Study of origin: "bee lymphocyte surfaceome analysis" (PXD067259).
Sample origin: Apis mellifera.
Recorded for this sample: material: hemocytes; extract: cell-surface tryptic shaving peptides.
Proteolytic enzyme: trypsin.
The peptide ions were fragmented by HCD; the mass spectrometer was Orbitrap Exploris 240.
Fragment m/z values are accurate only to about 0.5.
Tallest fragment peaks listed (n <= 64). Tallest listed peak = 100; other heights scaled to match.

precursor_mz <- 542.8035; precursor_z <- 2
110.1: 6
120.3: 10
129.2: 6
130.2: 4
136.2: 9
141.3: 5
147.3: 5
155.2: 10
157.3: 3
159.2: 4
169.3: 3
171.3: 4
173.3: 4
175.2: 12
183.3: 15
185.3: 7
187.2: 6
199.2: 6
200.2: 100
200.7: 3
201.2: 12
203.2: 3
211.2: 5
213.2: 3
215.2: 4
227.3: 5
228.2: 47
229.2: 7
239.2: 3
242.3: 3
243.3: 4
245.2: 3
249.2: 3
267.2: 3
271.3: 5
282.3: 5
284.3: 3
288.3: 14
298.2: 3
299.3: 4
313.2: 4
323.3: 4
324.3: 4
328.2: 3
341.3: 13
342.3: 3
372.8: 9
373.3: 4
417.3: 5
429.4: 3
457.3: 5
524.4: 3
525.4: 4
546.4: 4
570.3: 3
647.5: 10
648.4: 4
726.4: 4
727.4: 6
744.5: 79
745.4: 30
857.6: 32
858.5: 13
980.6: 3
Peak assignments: 175.2 -> y1, 288.3 -> y2, 417.3 -> y3, 546.4 -> y4, 647.5 -> y5, 744.5 -> y6, 372.8 -> y6^2, 857.6 -> y7, 228.2 -> b2, 341.3 -> b3, 157.3 -> y1-18, 271.3 -> y2-17, 726.4 -> y6-18, 727.4 -> y6-17, 211.2 -> b2-17, 323.3 -> b3-18, 200.2 -> a2, 313.2 -> a3, 648.4 -> y5 M+1, 745.4 -> y6 M+1, 858.5 -> y7 M+1
Ranked matches: {"NILPTEELR": "firm, 99%"}
Mods: none
Chemical formula: C47H81N13O16
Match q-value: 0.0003
Organism: Apis mellifera
Observed mass: 1083.592 Da